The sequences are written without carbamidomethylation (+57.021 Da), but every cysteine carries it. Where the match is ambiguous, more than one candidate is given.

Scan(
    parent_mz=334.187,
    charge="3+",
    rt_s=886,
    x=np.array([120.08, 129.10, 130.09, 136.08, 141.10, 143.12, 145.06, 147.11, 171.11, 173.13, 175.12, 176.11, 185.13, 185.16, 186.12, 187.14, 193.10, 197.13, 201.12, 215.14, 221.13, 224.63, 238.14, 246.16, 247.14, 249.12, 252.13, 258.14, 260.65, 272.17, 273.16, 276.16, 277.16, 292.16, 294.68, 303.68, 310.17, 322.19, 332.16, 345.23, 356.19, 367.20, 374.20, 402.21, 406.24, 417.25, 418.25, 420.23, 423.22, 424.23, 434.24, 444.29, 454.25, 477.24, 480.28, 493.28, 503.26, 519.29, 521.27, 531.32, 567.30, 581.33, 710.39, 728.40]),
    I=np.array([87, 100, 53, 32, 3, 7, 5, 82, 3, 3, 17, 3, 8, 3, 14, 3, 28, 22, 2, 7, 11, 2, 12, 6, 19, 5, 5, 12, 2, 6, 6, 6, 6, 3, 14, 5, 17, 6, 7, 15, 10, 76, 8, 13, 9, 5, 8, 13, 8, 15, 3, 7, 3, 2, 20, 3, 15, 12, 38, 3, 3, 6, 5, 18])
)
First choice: SGKFTLGYK [firm, 99%]
Theoretical neutral mass: 999.5389 Da
Matched intensity: 71%
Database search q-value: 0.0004
Measured neutral mass: 999.539 Da
Stretches of unproven order: S1-G2
Fragment assignments:
| m/z | ion |
|---|---|
| 120.08 | F immonium |
| 129.10 | y1-H2O |
| 130.09 | y1-NH3 |
| 136.08 | Y immonium |
| 143.12 | LG-CO internal |
| 145.06 | b2 |
| 147.11 | y1 |
| 171.11 | LG internal |
| 186.12 | GK internal |
| 187.14 | TL-CO internal |
| 197.13 | TL-H2O internal |
| 215.14 | TL internal |
| 221.13 | FT-CO internal |
| 249.12 | FT internal |
| 252.13 | b5-H2O(2+) |
| 273.16 | b3 |
| 292.16 | y2-H2O |
| 310.17 | y2 |
| 356.19 | y6-NH3(2+) |
| 367.20 | y3 |
| 402.21 | b4-H2O |
| 420.23 | b4 |
| 434.24 | GKFT internal |
| 480.28 | y4 |
| 503.26 | b5-H2O |
| 521.27 | b5 |
| 581.33 | y5 |
| 710.39 | y6-H2O |
| 728.40 | y6 |

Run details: Enzymatic digestion was performed using trypsin. Spectra were acquired by HCD fragmentation.